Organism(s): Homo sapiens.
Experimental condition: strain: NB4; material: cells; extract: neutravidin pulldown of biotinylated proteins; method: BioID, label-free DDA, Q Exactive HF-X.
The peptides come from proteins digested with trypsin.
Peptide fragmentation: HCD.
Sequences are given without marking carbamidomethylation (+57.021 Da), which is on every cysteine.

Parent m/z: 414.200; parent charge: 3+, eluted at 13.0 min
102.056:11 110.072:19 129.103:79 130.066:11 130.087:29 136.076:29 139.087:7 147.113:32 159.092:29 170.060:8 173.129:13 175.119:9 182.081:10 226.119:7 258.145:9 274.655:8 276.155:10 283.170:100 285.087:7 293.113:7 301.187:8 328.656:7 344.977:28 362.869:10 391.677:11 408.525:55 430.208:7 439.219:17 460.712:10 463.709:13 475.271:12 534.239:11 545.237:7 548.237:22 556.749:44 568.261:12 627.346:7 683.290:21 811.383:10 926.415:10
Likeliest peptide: KWDKDEYEK (confidence 0.99)
Monoisotopic mass: 1239.5772 Da
From protein: Zinc finger matrin-type protein 2 (ZMAT2, Q96NC0)
Ion assignments:
m/z 147.113: y1
m/z 276.155: y2
m/z 439.219: y3
m/z 568.261: y4
m/z 683.290: y5
m/z 811.383: y6
m/z 926.415: y7
m/z 463.709: y7++
m/z 556.749: y8++
m/z 430.208: b3
m/z 129.103: y1-H2O
m/z 130.087: y1-NH3
m/z 258.145: y2-H2O
m/z 130.066: y2-NH3++
m/z 548.237: y8-NH3++
m/z 328.656: b5-NH3++
m/z 408.525: precursor-NH3+++
m/z 293.113: internal-EY
m/z 545.237: internal-WDKD
m/z 102.056: immonium E
m/z 136.076: immonium Y
m/z 159.092: immonium W